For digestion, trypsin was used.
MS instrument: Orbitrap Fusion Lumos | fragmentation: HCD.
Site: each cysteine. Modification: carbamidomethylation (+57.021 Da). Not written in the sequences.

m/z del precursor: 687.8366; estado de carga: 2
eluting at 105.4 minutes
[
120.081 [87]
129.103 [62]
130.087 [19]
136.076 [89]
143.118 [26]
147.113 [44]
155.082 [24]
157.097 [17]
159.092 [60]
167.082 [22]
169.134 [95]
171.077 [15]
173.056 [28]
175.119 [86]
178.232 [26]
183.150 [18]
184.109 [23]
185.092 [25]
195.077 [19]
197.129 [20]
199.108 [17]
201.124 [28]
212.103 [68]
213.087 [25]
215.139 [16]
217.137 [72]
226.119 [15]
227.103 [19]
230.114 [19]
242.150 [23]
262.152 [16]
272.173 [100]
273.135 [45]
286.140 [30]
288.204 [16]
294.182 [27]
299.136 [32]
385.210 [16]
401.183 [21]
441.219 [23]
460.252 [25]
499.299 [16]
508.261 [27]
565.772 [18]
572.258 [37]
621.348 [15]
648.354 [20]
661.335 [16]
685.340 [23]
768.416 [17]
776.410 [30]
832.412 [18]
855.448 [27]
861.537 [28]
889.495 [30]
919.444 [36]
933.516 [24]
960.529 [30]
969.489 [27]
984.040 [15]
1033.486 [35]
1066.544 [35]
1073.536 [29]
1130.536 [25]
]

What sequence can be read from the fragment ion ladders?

The 2+ precursor at m/z 687.8366 corresponds to a neutral mass of 1373.659 Da.

y fragments, read from the C-terminus, starting with one water and one proton (19.018):
y1 147.113: +128.095 = K
y2 294.182: +147.069 = F
y3 441.219: +147.037 = M(+15.99)
y4 572.258: +131.039 = M
y5 685.340: +113.082 = L/I
y6 832.412: +147.072 = F
y7 919.444: +87.032 = S
y8 1033.486: +114.042 = N
y9 1130.536: +97.050 = P
Last y ion to whole peptide (MH+): 244.13 = tentatively F + P, or L/I + M, order unknown

That gives (244.13 Da)PNSFLMM(ox)FK; these steps do not settle the rest. Each L may be isoleucine.

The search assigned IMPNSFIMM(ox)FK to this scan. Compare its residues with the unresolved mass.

IM weighs 244.125, for the gap of 244.13.
The whole peptide comes to 1373.655 Da, against 1373.659 measured.

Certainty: fairly high, 95%
Interpreted peaks: 120.081 [imm(F)], 217.137 [a2], 129.103 [y1-H2O], 147.113 [y1], 572.258 [y4], 919.444 [y7], 1066.544 [y9-CH4SO], 1033.486 [y8], 299.136 [internal-PNS], 855.448 [y7-CH4SO], 969.489 [y8-CH4SO], 508.261 [y4-CH4SO], 294.182 [y2], 1130.536 [y9], 441.219 [y3], 685.340 [y5], 130.087 [y1-NH3], 832.412 [y6], 565.772 [y9++], 768.416 [y6-CH4SO], 621.348 [y5-CH4SO]